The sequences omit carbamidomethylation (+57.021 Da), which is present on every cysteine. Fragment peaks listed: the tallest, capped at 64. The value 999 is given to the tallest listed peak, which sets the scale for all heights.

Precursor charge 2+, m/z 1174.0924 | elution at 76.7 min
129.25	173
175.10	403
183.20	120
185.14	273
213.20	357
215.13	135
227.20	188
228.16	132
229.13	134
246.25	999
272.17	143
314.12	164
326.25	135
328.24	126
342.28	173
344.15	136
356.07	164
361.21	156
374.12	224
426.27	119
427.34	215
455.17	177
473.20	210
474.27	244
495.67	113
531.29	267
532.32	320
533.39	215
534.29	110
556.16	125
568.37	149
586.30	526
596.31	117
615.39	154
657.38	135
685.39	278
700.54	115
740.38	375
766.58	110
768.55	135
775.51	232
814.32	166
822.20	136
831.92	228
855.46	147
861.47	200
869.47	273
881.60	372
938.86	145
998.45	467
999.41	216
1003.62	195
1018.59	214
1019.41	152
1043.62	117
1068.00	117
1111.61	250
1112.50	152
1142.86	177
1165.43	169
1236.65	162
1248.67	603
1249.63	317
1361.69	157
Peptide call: LVEEDVLTSIHIEEHEIDAR
Confidence: very high, 99%
Other possibilities: none
Formula: C101H163N27O37 | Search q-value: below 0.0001 | From protein: DNA-directed RNA polymerase subunit beta (rpoB, P60281) | Species: Mycolicibacterium smegmatis
Fragment matches: y1 175.10, a2 185.14, b2 213.20, y2-17 229.13, y2 246.25, b3 342.28, y3-17 344.15, y3 361.21, y4 474.27, b5-18 568.37, b5 586.30, a6 657.38, b6 685.39, y6 740.38, y13^2 775.51, y14^2 831.92, y7 869.47, y15^2 881.60, y8 998.45, y8 iso1 999.41, y17^2 1003.62, y18^2 1068.00, y9 1111.61, y9 iso1 1112.50, b11 1236.65, y10 1248.67, y10 iso1 1249.63, y11 1361.69

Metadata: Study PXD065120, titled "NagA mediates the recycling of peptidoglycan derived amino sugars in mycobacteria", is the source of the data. The sample comes from Mycolicibacterium smegmatis. Sample conditions: material: whole cells; medium: Middlebrook 7H9; time: mid-exponential phase (OD600 0.8); genotype: wild type. The peptides result from digestion with trypsin. Spectra were acquired on Orbitrap Fusion. Fragment tolerance: 0.5 m/z.